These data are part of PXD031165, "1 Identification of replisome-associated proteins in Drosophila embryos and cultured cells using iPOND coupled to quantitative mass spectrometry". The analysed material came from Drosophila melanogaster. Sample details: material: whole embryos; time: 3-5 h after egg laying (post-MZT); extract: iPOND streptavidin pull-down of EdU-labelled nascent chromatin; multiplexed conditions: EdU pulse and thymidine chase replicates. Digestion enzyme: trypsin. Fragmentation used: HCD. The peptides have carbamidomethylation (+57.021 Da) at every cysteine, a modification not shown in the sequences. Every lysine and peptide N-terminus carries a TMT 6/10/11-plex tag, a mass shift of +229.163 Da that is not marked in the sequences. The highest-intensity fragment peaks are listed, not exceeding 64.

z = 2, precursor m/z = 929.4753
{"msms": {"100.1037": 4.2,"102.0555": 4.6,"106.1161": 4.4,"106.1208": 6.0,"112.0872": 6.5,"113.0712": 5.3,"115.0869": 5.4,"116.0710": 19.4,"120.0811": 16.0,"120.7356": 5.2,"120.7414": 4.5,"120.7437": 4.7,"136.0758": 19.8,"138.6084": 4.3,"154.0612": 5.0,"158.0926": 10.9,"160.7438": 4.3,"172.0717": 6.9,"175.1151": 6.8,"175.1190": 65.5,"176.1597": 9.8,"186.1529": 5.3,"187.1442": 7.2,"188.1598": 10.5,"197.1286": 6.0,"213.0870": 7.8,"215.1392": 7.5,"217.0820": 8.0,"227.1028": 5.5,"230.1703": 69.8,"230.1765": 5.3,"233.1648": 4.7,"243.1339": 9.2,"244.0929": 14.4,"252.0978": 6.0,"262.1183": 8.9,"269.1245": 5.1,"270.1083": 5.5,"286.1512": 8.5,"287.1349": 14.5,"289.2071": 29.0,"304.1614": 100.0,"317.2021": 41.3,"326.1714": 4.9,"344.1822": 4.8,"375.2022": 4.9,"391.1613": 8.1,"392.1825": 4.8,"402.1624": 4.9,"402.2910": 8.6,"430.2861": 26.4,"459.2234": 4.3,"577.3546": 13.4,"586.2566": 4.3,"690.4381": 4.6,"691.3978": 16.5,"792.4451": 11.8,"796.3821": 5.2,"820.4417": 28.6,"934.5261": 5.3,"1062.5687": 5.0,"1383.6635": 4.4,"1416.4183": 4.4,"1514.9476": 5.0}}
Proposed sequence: SLFNEIETLYDER
Confidence in the match: 0.99
Formula: C80[13C]4H129N18[15N]O28 | Precursor mass error: +0.1 ppm | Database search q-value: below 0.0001 | Protein match: Paired amphipathic helix protein Sin3a (Sin3A, A0A0B4K765) | Organism: Drosophila melanogaster | Measured neutral mass: 1856.936 Da | Order not shown by the fragments: I6-E7, T8-D11
Assignments: 102.0555 (imm(E)) | 112.0872 (imm(R-NH3)) | 120.0811 (imm(F)) | 136.0758 (imm(Y)) | 158.0926 (y1-NH3) | 175.1190 (y1) | 187.1442 (internal TL-CO) | 197.1286 (internal TL-H2O) | 215.1392 (internal TL) | 230.1703 (cleaved tag) | 243.1339 (internal EI) | 244.0929 (internal NE) | 262.1183 (internal FN) | 286.1512 (y2-H2O) | 287.1349 (y2-NH3) | 289.2071 (a1) | 304.1614 (y2) | 317.2021 (b1) | 326.1714 (internal IET-H2O) | 344.1822 (internal IET) | 375.2022 (internal LFN) | 391.1613 (internal FNE) | 392.1825 (internal LYD) | 402.1624 (y3-NH3) | 402.2910 (a2) | 430.2861 (b2) | 577.3546 (b3) | 691.3978 (b4) | 792.4451 (a5) | 796.3821 (y6) | 820.4417 (b5) | 1062.5687 (b7)